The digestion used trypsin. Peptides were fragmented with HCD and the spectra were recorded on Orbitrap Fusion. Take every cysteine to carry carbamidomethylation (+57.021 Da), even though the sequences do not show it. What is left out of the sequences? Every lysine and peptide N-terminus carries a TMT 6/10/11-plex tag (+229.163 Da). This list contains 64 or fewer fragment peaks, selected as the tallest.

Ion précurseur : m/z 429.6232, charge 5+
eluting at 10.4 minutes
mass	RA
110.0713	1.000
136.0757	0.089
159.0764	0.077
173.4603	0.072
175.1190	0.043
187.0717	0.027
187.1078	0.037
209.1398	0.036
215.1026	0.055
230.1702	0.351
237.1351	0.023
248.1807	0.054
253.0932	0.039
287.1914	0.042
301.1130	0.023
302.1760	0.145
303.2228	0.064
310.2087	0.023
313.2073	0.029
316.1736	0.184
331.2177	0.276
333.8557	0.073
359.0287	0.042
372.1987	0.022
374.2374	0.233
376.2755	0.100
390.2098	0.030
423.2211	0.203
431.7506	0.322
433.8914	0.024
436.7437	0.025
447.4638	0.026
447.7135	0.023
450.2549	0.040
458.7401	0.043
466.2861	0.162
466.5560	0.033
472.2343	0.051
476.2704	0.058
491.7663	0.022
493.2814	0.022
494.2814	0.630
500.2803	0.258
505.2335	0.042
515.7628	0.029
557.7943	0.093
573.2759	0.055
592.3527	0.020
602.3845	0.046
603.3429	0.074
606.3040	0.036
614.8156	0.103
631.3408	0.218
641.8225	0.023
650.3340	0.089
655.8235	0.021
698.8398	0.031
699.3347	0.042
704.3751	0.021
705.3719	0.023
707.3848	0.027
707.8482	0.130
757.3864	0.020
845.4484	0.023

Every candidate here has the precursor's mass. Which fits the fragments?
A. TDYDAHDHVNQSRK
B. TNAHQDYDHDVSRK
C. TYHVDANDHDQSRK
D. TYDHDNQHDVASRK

C
How many b and y ions match? 5 for A, 3 for B, 22 for C and 4 for D.

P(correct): 99%
Matched peaks: H immonium = 110.0713; Y immonium = 136.0757; internal DA-CO = 159.0764; internal DA = 187.0717; internal VD-CO = 187.1078; internal HV-CO = 209.1398; internal VD = 215.1026; cleaved tag = 230.1702; internal HV = 237.1351; internal DH = 253.0932; internal DAN = 301.1130; a1 = 303.2228; y3^2 = 310.2087; b3^2 = 316.1736; b1 = 331.2177; y6^3 = 333.8557; y7^3 = 372.1987; y4^2 = 374.2374; y1 = 376.2755; b5^2 = 423.2211; y5^2 = 431.7506; y9^3 = 433.8914; b6^2 = 458.7401; a2 = 466.2861; y10^3 = 472.2343; b2-H2O = 476.2704; y6-NH3^2 = 491.7663; b2 = 494.2814; y6^2 = 500.2803; b7^2 = 515.7628; y7^2 = 557.7943; b8^2 = 573.2759; y3-NH3 = 602.3845; a3 = 603.3429; y8-NH3^2 = 606.3040; y8^2 = 614.8156; b3 = 631.3408; y9-NH3^2 = 641.8225; y9^2 = 650.3340; y10-H2O^2 = 698.8398; y10-NH3^2 = 699.3347; y10^2 = 707.8482; y11^2 = 757.3864